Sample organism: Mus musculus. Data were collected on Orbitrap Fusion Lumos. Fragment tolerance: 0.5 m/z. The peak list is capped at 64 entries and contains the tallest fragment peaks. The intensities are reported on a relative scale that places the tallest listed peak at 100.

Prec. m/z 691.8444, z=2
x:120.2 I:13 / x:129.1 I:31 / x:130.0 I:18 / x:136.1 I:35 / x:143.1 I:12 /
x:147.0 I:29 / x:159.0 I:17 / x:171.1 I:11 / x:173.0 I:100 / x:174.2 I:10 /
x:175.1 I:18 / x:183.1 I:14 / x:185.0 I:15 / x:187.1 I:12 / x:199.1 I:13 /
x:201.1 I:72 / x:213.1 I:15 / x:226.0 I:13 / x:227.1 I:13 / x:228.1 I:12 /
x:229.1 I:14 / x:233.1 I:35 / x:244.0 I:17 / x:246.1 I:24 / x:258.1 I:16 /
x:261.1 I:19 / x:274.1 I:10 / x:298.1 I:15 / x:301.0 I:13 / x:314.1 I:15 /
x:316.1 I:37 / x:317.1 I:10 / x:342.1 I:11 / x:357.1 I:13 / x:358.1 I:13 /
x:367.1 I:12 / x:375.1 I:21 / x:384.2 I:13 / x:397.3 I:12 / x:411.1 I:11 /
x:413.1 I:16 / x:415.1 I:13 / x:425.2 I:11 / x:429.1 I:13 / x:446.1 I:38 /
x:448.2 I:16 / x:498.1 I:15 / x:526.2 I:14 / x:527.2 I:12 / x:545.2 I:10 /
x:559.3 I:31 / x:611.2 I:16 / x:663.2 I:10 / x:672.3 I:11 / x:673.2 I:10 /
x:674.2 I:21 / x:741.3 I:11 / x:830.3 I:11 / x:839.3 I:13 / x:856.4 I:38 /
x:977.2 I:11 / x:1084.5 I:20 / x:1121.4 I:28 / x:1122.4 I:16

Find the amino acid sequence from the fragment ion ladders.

Taking the precursor at m/z 691.8444 with its charge of 2+, we get a neutral mass of 1381.674 Da.

y ladder (C-terminus first), start = water + proton (19.018):
y1 147.0: +128.0 = K/Q
y2 246.1: +99.1 = V
y3 375.1: +129.0 = E
y4 446.1: +71.0 = A
y5 559.3: +113.2 = L/I
y6 672.3: +113.0 = L/I
y(n) 839.3: +167.0 = an unresolved gap
From the end of the y ladder to the whole peptide (MH+): 543.4 = an unresolved gap

The b ladder begins at 1.007 (a proton) and is read from the N-terminus:
b2 201.1: +200.1 = possibly A + E, or C + P, or L/I + S, or T + V
b3 316.1: +115.0 = D
b4 429.1: +113.0 = L/I

Given the precursor mass, the b ion at 429.1 and the y ion at 839.3 break bonds that are 115.3 apart: D

Putting the steps together: {200.1}DLD{167.0}LLAEV(K/Q). This is not a full sequence. Read L as L or I.

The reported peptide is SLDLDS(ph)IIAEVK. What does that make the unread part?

Gap 200.1 -> SL (200.116)
Gap 167.0 -> S(ph) (166.998)
Whole peptide: calculated 1381.674 Da, measured 1381.674.

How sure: almost certain
Fragment ions:
* 129.1 = y1-H2O+
* 147.0 = y1+
* 173.0 = a2+
* 183.1 = b2-H2O+
* 201.1 = b2+
* 229.1 = y2-NH3+
* 246.1 = y2+
* 298.1 = b3-H2O+
* 316.1 = b3+
* 358.1 = y3-NH3+
* 375.1 = y3+
* 411.1 = b4-H2O+
* 429.1 = b4+
* 446.1 = y4+
* 526.2 = b5-H2O+
* 559.3 = y5+
* 672.3 = y6+
* 741.3 = y7-H3PO4+
* 839.3 = y7+
* 856.4 = y8-H3PO4+
* 1084.5 = y10-H3PO4+